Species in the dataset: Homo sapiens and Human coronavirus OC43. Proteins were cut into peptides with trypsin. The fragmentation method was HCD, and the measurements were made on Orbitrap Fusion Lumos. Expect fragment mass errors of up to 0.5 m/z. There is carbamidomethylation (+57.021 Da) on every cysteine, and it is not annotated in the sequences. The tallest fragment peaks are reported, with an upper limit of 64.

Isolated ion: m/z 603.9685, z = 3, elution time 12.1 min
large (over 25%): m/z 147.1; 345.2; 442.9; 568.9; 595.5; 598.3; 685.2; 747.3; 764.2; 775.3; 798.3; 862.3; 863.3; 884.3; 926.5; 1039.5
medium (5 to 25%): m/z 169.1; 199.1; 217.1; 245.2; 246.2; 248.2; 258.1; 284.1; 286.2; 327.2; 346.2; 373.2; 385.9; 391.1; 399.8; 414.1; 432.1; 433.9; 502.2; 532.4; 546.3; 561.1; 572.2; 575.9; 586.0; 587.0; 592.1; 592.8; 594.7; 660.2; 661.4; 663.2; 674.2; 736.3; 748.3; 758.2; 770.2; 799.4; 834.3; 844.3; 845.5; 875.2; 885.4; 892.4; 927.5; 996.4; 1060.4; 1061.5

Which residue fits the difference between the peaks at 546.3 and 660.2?
For a gap of 113.9, the match is asparagine (N), with residue mass 114.0.

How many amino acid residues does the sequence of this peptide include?
It has 16 residues.

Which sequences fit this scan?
{"EREVGNLQHSNGLNSR": "secure, 99%"}

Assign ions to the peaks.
{"y4^2+ or y2-17": 245.2, "b2 or b5^2+": 286.2, "b7^2+": 399.8, "y11^3+": 414.1, "y8^2+": 442.9, "b9^2+": 532.4, "y5": 546.3, "y15^3+": 561.1, "b10^2+": 575.9, "prec-18^3+": 598.3, "y6": 660.2, "b6": 685.2, "y7": 747.3, "y7 iso1": 748.3, "b14^2+": 775.3, "b7": 798.3, "b7 iso1": 799.4, "y8": 884.3, "y8 iso1": 885.4, "b8": 926.5, "b8 iso1": 927.5}

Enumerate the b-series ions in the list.
b6, b7, b8, b9, b10 and b14.

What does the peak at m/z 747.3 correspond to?
At m/z 747.3 the ion is y7, which denotes the last 7 residues (SNGLNSR), charge 1+.

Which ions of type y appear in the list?
y5, y6, y7, y8, y11 and y15.

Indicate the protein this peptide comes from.
Isoform 3 of Nectin-3 (NECTIN3, Q9NQS3-3, Homo sapiens), residues 419 to 434.